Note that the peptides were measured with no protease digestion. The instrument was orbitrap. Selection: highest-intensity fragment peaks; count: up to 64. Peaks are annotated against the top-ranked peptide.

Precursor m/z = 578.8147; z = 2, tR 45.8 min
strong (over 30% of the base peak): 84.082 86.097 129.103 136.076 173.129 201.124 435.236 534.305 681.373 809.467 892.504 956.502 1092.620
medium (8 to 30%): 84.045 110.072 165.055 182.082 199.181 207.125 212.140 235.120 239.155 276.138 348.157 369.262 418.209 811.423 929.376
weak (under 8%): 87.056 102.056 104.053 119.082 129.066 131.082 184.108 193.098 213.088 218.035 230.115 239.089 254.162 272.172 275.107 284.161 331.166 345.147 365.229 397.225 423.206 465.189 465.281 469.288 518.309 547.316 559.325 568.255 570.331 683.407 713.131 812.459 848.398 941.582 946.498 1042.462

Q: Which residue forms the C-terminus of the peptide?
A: It is tyrosine (Y).

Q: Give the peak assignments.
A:
- 84.082: immonium K-17
- 104.053: immonium M
- 136.076: immonium Y
- 173.129: a2
- 182.082: y1
- 201.124: b2
- 230.115: b4-17(2+)
- 254.162: int(PR)
- 276.138: int(M(ox)K)
- 284.161: b3-64
- 348.157: b3
- 418.209: y3-17
- 423.206: int(M(ox)KF)
- 435.236: y3
- 534.305: y4
- 559.325: b5-64
- 681.373: y5
- 809.467: y6
- 892.504: y7-64
- 956.502: y7

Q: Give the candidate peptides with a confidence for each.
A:
1) TVM(ox)KFVPRY [99%]